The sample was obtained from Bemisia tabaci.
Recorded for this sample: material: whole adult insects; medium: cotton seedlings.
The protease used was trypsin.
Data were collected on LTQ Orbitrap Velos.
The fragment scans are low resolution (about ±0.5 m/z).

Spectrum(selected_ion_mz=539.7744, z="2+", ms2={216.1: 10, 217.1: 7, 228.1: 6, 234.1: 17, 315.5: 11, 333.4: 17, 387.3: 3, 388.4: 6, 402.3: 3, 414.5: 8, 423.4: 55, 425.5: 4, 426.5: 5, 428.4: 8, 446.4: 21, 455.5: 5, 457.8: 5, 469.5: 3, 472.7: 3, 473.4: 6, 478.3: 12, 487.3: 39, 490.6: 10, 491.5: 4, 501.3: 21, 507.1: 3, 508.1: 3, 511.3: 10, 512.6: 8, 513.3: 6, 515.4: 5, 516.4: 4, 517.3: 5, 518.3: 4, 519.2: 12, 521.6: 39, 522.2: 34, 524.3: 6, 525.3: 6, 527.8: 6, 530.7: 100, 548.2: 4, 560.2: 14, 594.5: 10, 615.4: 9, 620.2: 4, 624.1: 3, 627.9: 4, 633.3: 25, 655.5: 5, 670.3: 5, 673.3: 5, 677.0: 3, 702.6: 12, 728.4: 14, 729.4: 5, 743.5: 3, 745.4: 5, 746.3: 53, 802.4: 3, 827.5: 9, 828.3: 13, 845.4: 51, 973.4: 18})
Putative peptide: EEFLNLVQS - very strong, 99%
Chemical formula: C48H75N11O17
Bonds covered: 6 of 8
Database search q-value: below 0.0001
Residues the ladder does not order: E1-F3
Marked peaks:
216.1	y2-H2O+
234.1	y2+
446.4	y4+
501.3	b4-H2O+
519.2	b4+
530.7	p-H2O++
560.2	y5+
633.3	b5+
673.3	y6+
728.4	b6-H2O+
746.3	b6+
802.4	y7-H2O+
827.5	b7-H2O+
828.3	b7-NH3+
845.4	b7+
973.4	b8+